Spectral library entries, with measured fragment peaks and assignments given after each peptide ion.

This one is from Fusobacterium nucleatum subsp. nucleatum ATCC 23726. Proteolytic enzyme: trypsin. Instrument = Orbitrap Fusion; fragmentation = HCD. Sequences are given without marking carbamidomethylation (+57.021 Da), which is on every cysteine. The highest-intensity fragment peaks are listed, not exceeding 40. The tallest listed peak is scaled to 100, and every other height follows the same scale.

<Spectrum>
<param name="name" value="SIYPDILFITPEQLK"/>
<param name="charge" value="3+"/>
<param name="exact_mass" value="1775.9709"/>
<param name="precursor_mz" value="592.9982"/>
<mz>147.1128 173.1286 173.4467 173.4560 175.1192 197.1289 199.1076 199.1803 201.1237 213.0872 215.1392 227.1026 233.1651 260.1970 285.0105 298.1764 307.6797 326.1715 355.0706 355.1618 364.1865 370.2455 371.2292 376.1508 388.2563 395.1935 439.2557 456.2093 461.2403 468.2457 508.2784 517.2988 586.3237 602.3207 614.3516 660.3940 715.3996 828.4858 975.5532 1011.4894</mz>
<int>18 97 13 59 9 9 11 9 31 55 19 12 28 10 11 14 21 60 20 45 11 9 14 24 13 10 23 10 12 17 13 12 10 9 100 10 53 17 21 12</int>
<ion>"y1" "a2" "" "" "" "internal-IT-H2O" "internal-TP" "" "b2" "internal-PD" "internal-IT" "internal-PE" "" "y2" "" "" "y5++" "internal-PDI" "" "internal-PEQ" "b3" "y3-H2O" "y3-NH3" "internal-YPD" "y3" "" "internal-PDIL" "internal-TPEQ" "b4" "internal-PEQL" "" "y4" "internal-PDILF" "" "y5" "" "y6" "y7" "y8" ""</ion>
</Spectrum>
Match probability: 99%

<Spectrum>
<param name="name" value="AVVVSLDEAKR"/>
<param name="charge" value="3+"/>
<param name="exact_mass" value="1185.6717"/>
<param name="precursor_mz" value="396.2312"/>
<mz>110.0714 120.0808 129.1024 130.0864 132.0809 136.0758 143.1180 147.1129 155.0816 159.0919 159.1130 170.0603 171.1131 171.1494 173.1287 173.4530 175.1192 177.1025 187.1080 187.1444 199.1445 200.1400 201.1237 235.1195 245.0772 275.6213 276.1677 374.2518 388.6689 389.2516 409.7229 426.2214 503.2947 541.2486 557.3050 593.3417 618.3219 731.4063 818.4380 917.5060</mz>
<int>28 74 49 19 9 33 100 23 11 17 15 25 31 69 79 20 75 20 11 9 20 9 21 16 8 9 14 24 13 22 10 9 45 9 9 13 59 22 87 11</int>
<ion>"" "" "" "" "" "" "a2" "" "" "" "internal-VS-CO" "" "b2" "internal-VV-CO" "internal-SL-CO" "" "y1" "" "internal-VS" "" "internal-VV" "internal-AK" "internal-SL" "" "internal-DE" "" "" "y3" "" "" "y7++" "" "y4" "" "" "" "y5" "y6" "y7" "y8"</ion>
</Spectrum>
Match probability: 99%